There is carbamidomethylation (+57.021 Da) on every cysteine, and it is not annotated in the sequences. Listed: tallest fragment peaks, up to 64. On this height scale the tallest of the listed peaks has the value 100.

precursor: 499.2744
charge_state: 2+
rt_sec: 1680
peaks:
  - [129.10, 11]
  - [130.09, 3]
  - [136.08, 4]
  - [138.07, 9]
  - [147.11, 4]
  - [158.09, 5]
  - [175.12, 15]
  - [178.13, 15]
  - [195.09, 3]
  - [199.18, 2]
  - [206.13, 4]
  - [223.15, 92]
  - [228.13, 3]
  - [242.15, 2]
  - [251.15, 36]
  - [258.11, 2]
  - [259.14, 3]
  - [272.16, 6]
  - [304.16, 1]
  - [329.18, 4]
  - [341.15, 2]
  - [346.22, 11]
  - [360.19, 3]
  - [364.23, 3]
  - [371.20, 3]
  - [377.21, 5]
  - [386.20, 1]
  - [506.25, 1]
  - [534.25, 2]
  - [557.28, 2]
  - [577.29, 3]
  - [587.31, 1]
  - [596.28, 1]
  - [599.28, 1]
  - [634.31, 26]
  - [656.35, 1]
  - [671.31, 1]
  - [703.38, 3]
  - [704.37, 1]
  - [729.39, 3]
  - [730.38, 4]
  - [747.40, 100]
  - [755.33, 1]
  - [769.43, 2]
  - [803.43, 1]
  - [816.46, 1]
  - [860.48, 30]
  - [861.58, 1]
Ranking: {"HIIGAETTR": "99%"}
Mods: none
Formula: C42H72N14O14
Monoisotopic mass: 996.5352 Da
Matched intensity: 79%
Observed mass: 996.534 Da
Order taken from the database: none
Assignments:
158.09	y1-NH3
175.12	y1
223.15	a2
242.15	int IGA
251.15	b2
258.11	int GAE
259.14	y2-NH3
346.22	b3-H2O
360.19	y3-NH3
364.23	b3
377.21	y3
506.25	y4
577.29	y5
634.31	y6
704.37	b7-H2O
729.39	y7-H2O
730.38	y7-NH3
747.40	y7
860.48	y8

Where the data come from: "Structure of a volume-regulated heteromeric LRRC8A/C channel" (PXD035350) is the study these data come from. Organisms in this study: Homo sapiens and Mus musculus. Proteins were cut into peptides with trypsin. Analysis was carried out on Orbitrap Exploris 480.